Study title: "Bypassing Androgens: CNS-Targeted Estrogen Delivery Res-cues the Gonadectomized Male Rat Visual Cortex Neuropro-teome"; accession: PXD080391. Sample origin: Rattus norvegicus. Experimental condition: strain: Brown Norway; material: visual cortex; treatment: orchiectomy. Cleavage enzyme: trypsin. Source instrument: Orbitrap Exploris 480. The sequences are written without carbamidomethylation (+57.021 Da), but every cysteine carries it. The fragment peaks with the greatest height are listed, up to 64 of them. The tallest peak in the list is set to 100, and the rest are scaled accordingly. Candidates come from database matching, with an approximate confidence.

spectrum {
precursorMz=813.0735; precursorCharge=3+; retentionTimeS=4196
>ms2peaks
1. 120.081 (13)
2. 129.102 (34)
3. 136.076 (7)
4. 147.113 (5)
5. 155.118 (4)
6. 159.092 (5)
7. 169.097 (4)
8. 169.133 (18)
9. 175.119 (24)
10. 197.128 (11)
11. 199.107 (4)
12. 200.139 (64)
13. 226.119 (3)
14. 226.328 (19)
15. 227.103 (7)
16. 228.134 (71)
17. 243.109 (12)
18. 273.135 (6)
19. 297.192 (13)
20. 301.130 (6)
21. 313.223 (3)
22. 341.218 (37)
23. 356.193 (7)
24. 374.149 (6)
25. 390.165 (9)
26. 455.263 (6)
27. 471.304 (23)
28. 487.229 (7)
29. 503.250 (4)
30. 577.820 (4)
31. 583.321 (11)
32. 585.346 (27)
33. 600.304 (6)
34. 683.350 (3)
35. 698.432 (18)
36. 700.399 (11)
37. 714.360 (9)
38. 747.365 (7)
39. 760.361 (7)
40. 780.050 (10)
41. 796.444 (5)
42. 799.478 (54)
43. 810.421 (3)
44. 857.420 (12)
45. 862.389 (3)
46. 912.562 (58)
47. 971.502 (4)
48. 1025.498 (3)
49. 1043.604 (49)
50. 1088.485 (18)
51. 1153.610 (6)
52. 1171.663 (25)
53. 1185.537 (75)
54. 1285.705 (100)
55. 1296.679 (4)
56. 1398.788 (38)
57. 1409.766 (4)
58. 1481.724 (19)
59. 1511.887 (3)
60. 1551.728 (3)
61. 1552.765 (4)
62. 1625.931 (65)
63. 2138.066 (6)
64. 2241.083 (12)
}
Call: VPPEYLWAPAKPPEDASDRADL (90%)
Formula: C111H165N27O35 | Backbone bonds with an ion: 8 of 21
Fragment matches:
imm. Y: 136.076
imm. W: 159.092
a2: 169.133
b2: 197.128
y7: 747.365
y21³⁺: 780.050
y8: 862.389
y10: 1088.485
y11: 1185.537
y14: 1481.724
y15: 1552.765
y20: 2241.083